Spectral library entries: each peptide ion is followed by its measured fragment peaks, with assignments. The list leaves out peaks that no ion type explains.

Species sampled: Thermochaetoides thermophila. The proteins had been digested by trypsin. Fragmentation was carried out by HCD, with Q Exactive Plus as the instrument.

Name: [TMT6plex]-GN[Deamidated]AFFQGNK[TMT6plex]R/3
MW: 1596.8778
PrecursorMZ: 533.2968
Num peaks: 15
120.081 36 immonium F
175.119 20 y1+
230.170 35 whole tag
402.217 63 b2+
473.255 21 b3+
527.627 7 precursor-NH3+++
592.329 5 a4+
598.839 100 y8++
620.320 40 b4+
656.353 15 y9++
686.414 21 y4-NH3+
712.384 7 b9++
712.884 8 b9++ 13C
767.392 15 b5+
814.473 8 y5-NH3+
Posterior probability: 99%

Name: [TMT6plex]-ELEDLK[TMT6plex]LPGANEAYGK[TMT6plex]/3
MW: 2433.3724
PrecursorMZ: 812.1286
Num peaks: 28
230.170 76 whole tag
359.212 18 b1+
376.275 20 y1+
433.296 28 y2+
472.295 12 b2+
568.299 16 y9++
593.857 70 b6++
596.359 28 y3+
601.339 12 b3+
650.399 88 b7++
667.396 28 y4+
716.365 59 b4+
727.436 13 b9++
762.954 15 b10++
796.443 16 y5+
803.473 11 y11++
806.119 72 precursor-H2O+++
819.979 13 b11++
860.012 60 y12++
884.497 29 b12++
910.482 19 y6+
917.527 10 y13++
920.016 20 b13++
1001.546 14 b14++
1135.593 100 y9+
1186.704 14 b6+
1248.679 17 y10+
1299.789 13 b7+
Posterior probability: 99%

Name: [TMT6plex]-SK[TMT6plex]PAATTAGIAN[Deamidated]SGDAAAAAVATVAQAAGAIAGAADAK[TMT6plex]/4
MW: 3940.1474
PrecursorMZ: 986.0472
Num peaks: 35
230.169 12 whole tag
271.139 8 internal AQA
376.274 34 y1+
447.311 41 y2+
562.337 20 y3+
593.862 11 b8++
622.375 18 b9++
633.376 28 y4+
678.914 50 b10++
704.413 26 y5+
714.433 60 b11++
761.434 100 y6+
771.947 27 b12++
815.461 14 b13++
832.471 82 y7+
901.487 27 b15++
937.004 26 b16++
945.554 38 y8+
972.524 33 b17++
1008.041 51 b18++
1016.591 22 y9+
1043.560 51 b19++
1073.612 53 y10+
1079.077 66 b20++
1128.613 35 b21++
1144.645 38 y11+
1164.130 17 b22++
1205.651 25 b23-H2O++
1214.659 9 b23++
1215.684 16 y12+
1299.703 8 b25++
1343.744 8 y13+
1356.814 10 b10+
1414.782 13 y14+
1427.855 9 b11+
Posterior probability: 98%

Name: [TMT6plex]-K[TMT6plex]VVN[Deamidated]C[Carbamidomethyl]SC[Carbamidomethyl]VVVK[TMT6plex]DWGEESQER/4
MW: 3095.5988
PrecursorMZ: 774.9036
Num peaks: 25
133.042 16 immonium C(cam)
159.091 19 immonium W
175.118 31 y1+
230.169 86 whole tag
393.285 30 b3++
450.798 100 b4++
519.250 20 y4+
654.346 25 b7++
693.062 81 b12+++
703.877 37 b8++
753.417 26 b9++
770.406 24 precursor-H2O++++
770.652 44 precursor-NH3++++
796.399 30 y11++
802.953 15 b10++
834.357 26 y7+
845.927 45 y12++
860.127 18 b16+++
974.830 15 b19+++
975.485 54 y14++
1020.433 63 y8+
1099.012 33 y16++
1099.511 64 y16++ 13C
1156.521 36 y17++
1206.064 16 y18++
Posterior probability: 99%